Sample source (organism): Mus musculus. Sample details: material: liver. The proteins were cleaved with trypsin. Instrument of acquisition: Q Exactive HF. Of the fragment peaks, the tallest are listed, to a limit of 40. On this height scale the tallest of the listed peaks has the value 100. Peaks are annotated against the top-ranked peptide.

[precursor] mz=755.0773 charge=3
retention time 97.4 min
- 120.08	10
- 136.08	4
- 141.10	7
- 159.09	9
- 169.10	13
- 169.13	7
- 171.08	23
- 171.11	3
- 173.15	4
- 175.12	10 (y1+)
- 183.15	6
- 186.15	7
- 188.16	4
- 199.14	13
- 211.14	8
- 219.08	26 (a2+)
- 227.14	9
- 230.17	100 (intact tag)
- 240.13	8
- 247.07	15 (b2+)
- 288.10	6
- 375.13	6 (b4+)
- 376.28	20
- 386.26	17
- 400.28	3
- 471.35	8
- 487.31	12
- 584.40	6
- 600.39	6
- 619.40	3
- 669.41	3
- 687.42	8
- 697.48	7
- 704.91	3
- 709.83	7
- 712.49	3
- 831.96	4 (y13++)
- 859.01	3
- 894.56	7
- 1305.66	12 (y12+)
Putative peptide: DMAGLLK(tmt)PAAC(cam)TMLVSSLR
P(correct): 80%